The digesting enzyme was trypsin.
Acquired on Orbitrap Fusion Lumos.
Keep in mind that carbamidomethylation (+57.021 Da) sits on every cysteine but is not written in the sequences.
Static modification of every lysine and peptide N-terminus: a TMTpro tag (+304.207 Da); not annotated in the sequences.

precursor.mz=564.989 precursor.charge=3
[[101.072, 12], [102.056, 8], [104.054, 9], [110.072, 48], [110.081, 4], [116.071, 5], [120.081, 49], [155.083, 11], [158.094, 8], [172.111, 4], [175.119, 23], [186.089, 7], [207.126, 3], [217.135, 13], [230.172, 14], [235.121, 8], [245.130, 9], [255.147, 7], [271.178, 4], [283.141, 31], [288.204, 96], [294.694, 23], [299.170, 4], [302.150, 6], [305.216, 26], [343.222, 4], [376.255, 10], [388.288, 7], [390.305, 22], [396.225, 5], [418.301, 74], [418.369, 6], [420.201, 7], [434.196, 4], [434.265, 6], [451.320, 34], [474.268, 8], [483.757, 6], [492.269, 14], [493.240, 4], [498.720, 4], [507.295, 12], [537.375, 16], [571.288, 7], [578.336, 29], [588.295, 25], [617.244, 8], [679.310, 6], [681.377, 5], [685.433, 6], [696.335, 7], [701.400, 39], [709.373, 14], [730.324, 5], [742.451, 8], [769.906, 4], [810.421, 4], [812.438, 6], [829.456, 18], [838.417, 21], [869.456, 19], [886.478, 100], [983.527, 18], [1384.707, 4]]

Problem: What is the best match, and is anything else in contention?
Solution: AMAMELGPHK (near certain, 99%)

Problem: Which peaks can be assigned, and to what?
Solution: 451.320 is y(1); 294.694 is y(2)²⁺; 685.433 is y(3); 343.222 is y(3)²⁺; 742.451 is y(4); 396.225 is y(8)³⁺; 376.255 is b(1); 507.295 is b(2); 578.336 is b(3); 709.373 is b(4); 838.417 is b(5); 681.377 is a(4); 810.421 is a(5); 102.056 is immonium E; 104.054 is immonium M; 110.072 is immonium H; 305.216 is whole tag